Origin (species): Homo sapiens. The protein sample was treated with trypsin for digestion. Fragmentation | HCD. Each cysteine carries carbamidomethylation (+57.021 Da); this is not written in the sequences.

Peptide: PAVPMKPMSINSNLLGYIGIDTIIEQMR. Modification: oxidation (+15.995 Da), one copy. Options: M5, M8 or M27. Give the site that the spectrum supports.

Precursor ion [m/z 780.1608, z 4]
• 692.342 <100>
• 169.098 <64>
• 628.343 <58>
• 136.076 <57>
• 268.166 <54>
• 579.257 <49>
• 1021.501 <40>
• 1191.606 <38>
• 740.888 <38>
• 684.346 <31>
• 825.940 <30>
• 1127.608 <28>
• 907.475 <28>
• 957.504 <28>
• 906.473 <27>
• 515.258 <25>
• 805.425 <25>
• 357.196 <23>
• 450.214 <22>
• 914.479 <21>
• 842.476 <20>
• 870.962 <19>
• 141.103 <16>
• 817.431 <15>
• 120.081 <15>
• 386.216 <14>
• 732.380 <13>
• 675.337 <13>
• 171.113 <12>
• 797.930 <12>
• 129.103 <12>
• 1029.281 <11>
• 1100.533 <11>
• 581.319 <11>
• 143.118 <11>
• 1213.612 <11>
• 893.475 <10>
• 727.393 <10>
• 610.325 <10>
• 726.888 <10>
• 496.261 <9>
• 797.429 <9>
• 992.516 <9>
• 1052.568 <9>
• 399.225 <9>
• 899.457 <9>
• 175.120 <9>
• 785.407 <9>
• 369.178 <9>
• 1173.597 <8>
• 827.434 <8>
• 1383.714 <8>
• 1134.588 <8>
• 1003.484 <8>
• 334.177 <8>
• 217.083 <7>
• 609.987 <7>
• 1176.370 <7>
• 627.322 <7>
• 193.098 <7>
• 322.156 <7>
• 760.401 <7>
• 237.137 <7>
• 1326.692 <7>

Checked against y4 at 579.257, y8 at 1021.501 and y10 at 1191.606: M27 fits, no fit for M8. Evidence: y4 at 579.257, y8 at 1021.501 and y10 at 1191.606. Fits M27. Does not fit M5. The modification is located at M27, i.e. PAVPMKPMSINSNLLGYIGIDTIIEQM[Oxidation]R.

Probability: 99%
Assignments: {"175.120": "y1", "322.156": "y2", "450.214": "y3", "579.257": "y4", "692.342": "y5", "805.425": "y6", "906.473": "y7", "1021.501": "y8", "1134.588": "y9", "1191.606": "y10", "169.098": "b2", "268.166": "b3", "496.261": "b5", "1052.568": "b10", "627.322": "b12^2+", "684.346": "b13^2+", "740.888": "b14^2+", "797.429": "b15^2+", "825.940": "b16^2+", "907.475": "b17^2+", "386.216": "y3-CH4SO", "515.258": "y4-CH4SO", "628.343": "y5-CH4SO", "842.476": "y7-CH4SO", "957.504": "y8-CH4SO", "1003.484": "y8-H2O", "1127.608": "y10-CH4SO", "1173.597": "y10-H2O", "675.337": "b13-H2O^2+", "732.380": "b14-NH3^2+", "817.431": "b16-NH3^2+", "141.103": "a2", "143.118": "AV-CO internal", "171.113": "AV internal", "217.083": "DT internal", "334.177": "LGY internal", "357.196": "PMK internal", "399.225": "IGID internal", "136.076": "immonium Y", "797.930": "b15^2+ 13C"}